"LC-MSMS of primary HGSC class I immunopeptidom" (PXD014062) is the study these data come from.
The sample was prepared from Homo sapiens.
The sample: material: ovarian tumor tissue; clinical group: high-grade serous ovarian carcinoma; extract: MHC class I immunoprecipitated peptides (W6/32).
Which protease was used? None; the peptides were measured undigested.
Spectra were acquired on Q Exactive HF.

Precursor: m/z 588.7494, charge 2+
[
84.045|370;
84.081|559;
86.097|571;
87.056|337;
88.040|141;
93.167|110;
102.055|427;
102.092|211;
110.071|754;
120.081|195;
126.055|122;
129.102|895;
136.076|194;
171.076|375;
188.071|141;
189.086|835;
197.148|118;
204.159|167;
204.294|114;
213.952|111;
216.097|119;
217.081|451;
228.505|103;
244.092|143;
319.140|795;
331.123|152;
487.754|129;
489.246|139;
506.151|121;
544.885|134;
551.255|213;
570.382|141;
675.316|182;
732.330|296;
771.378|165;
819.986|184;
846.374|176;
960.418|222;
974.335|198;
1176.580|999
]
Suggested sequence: SENNGGEGIHY
Confidence in the match: 0.99
Next best: none
Modified residues: none; Mass error: -0.1 ppm; Bond coverage: 6 of 10; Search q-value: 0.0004; From protein: DNA-dependent protein kinase catalytic subunit (PRKDC, P78527)
Identified fragments:
84.045,immonium E-H2O
86.097,immonium L/I
87.056,immonium N
102.055,immonium E
110.071,immonium H
136.076,immonium Y
189.086,a2
216.097,int. EN-CO
217.081,b2
244.092,int. EN
319.140,y2
331.123,b3
489.246,y4
675.316,y6
732.330,y7
846.374,y8
960.418,y9